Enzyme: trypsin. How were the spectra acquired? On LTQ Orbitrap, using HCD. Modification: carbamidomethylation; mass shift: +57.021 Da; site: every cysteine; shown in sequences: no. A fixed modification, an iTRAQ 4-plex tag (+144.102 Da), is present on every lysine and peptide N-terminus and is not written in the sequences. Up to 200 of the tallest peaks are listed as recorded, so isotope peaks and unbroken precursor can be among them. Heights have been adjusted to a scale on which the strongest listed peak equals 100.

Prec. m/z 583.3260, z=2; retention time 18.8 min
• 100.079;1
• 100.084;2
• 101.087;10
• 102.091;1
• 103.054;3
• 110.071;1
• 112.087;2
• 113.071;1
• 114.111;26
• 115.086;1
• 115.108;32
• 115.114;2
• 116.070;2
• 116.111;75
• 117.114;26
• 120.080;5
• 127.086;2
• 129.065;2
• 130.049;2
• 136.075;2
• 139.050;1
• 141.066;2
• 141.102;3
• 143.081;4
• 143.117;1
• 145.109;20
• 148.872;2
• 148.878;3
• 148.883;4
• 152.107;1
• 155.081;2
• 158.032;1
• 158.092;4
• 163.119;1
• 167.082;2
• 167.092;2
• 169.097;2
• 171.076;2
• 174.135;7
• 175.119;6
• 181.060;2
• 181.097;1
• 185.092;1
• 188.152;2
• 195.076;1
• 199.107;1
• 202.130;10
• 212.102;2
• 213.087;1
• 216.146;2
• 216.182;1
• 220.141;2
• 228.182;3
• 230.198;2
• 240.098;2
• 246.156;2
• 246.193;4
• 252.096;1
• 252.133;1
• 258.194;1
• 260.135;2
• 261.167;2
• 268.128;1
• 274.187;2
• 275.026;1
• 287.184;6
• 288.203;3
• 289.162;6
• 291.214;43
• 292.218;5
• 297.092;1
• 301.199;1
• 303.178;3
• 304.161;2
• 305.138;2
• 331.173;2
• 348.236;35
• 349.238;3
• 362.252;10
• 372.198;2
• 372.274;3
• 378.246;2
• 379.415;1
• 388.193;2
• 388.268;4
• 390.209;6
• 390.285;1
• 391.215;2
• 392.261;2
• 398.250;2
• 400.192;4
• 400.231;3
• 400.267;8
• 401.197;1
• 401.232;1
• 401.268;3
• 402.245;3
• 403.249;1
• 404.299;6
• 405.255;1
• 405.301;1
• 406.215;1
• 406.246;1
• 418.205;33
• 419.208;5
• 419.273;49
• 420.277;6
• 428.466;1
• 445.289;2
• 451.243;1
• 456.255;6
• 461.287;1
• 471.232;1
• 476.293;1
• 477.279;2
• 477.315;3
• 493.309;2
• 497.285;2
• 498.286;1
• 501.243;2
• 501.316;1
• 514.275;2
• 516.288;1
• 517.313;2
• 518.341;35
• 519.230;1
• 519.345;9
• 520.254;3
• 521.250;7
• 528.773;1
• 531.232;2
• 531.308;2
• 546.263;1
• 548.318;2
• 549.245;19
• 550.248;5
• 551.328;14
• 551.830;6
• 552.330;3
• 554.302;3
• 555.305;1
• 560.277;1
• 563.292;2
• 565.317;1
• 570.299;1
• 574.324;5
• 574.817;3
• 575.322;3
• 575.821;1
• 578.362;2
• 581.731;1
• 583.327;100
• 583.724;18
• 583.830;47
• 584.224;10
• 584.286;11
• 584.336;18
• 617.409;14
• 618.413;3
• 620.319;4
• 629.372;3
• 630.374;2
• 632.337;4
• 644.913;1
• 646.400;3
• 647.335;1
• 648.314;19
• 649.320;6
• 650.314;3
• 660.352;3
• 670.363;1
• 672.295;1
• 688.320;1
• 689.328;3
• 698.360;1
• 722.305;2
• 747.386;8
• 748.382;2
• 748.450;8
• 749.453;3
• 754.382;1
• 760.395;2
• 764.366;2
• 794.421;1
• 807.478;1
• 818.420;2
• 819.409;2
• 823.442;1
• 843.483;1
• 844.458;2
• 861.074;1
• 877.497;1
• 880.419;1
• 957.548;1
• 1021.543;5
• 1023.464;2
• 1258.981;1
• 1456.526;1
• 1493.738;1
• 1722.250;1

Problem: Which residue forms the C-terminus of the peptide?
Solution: Lysine, symbol K.

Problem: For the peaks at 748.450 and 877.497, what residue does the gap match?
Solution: They sit 129.047 apart, and that matches glutamate (E) (residue mass 129.043).

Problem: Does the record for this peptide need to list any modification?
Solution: Modifications to report: none.

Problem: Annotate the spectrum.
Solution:
y1 +K: 291.21
y2 +G: 348.24
y3 +A: 419.27
y4 +V: 518.34
y5 +V: 617.41
y6 +M: 748.45
y7 +E: 877.50
b1 +G: 202.13
b2 +S: 289.16
b3 +E: 418.21
b4 +M: 549.25
b5 +V: 648.31
b6 +V: 747.39
b7 +A: 818.42
y1-NH3: 274.19
y3-NH3: 402.25
y4-NH3: 501.32
b3-H2O: 400.19
b4-H2O: 531.23
a1: 174.14
a2: 261.17
a3: 390.21
a4: 521.25
a5: 620.32
precursor-H2O 2+: 574.32
precursor-NH3 2+: 574.82
precursor 2+: 583.33
internal AG: 129.07
whole tag: 145.11
reporter ion: 114.11
reporter ion: 115.11
reporter ion: 115.11
reporter ion: 116.11
reporter ion: 117.11
y1 M+1: 292.22
y2 M+1: 349.24
a3 M+1: 391.22
b3-H2O M+1: 401.20
y3-NH3 M+1: 403.25
b3 M+1: 419.21
y3 M+1: 420.28
y4 M+1: 519.35
b4 M+1: 550.25
precursor-NH3 2+ M+1: 575.32
precursor-NH3 2+ M+2: 575.82
precursor 2+ M+1: 583.83
precursor 2+ M+2: 584.34
y5 M+1: 618.41
b5 M+1: 649.32
y6 M+1: 749.45

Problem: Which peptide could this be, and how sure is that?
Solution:
- GSEMVVAGK: confident

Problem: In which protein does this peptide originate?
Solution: Inter-alpha-trypsin inhibitor heavy chain H4 (ITIH4, Q14624), residues 488 to 496.